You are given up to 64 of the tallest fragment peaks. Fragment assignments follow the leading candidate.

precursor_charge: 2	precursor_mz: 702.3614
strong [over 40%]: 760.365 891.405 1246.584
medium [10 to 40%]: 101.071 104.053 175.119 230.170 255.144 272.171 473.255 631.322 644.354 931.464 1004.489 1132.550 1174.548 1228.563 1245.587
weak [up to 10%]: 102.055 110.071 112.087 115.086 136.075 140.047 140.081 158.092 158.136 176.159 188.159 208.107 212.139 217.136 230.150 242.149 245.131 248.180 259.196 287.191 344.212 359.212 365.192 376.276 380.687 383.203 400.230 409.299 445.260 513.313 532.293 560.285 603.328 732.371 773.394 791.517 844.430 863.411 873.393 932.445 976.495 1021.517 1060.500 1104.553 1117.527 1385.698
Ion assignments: y1 +R = 175.119, y2 +P = 272.171, y3 +Q = 400.230, y4 +L = 513.313, y5 +M = 644.354, y6 +E = 773.394, y7 +A = 844.430, y8 +S = 931.464, y9 +E = 1060.500, y10 +G = 1117.527, b1 +[TMT6plex]-G = 287.191, b2 +G = 344.212, b3 +E = 473.255, b4 +S = 560.285, b5 +A = 631.322, b6 +E = 760.365, b7 +M = 891.405, b8 +L = 1004.489, b9 +Q = 1132.550, y1-NH3 = 158.092, y2-NH3 = 255.144, y3-NH3 = 383.203, b7-H2O = 873.393, a1 = 259.196, a3 = 445.260, a4 = 532.293, a5 = 603.328, a6 = 732.371, a7 = 863.411, a8 = 976.495, a9 = 1104.553, ML-CO internal = 217.136, LQ internal = 242.149, ML internal = 245.131, Imm-Q = 101.071, Imm-E = 102.055, Imm-M = 104.053, Imm-R-NH3 = 112.087, intact tag = 230.170
Possible sequences:
* [TMT6plex]-GGESAEMLQPR, 99%
Formula: C55[13C]4H99N16[15N]O20S | Calculated mass: 1402.7078 Da | Matched intensity: 65% | Backbone bonds with an ion: 10 of 10 | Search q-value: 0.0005 | Protein: Carboxypeptidase Q (NEMVEDRAFT_v1g186283, A7S6G6) | Position in protein: 127-137 | Observed mass: 1402.708 Da | Residues the ladder does not order: none

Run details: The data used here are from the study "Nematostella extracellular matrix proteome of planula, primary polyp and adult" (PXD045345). Sample: Nematostella vectensis. Sample conditions: material: decellularized mesoglea (extracellular matrix). The proteins had been digested by trypsin. Source instrument: Q Exactive.